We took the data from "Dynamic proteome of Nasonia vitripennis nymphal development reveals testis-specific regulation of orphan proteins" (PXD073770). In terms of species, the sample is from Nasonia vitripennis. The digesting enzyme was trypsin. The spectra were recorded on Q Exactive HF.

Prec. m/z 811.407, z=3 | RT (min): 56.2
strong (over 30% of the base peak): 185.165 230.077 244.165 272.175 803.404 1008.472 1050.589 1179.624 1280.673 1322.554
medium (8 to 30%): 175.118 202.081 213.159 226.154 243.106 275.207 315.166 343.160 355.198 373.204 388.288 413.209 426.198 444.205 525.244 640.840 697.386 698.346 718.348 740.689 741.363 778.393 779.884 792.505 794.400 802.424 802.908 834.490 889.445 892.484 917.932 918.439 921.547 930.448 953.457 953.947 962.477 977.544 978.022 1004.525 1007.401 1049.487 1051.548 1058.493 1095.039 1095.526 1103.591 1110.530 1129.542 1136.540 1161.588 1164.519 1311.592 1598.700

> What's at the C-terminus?
Lysine, i.e. K.

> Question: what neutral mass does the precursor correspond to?
2431.199 Da = 3 × (m/z − 1.00728).

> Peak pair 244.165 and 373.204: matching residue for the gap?
The interval measures 129.039 and matches glutamate (E), residue mass 129.043.

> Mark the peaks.
244.165 -> y2, 373.204 -> y3, 802.424 -> y7, 889.445 -> y8, 1049.487 -> y9, 525.244 -> y9++, 1164.519 -> y10, 1311.592 -> y11, 917.932 -> y16++, 953.457 -> y17++, 1110.530 -> y20++, 740.689 -> y20+++, 213.159 -> b2, 834.490 -> b8, 1095.039 -> b20++, 226.154 -> y2-H2O, 355.198 -> y3-H2O, 1058.493 -> y19-NH3++, 185.165 -> a2, 315.166 -> internal LSN, 918.439 -> y16++ iso1

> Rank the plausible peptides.
VLSNLAHVSTVFDC[Carbamidomethyl]SDKSVEPK
Match probability: 99%
Close rivals: none close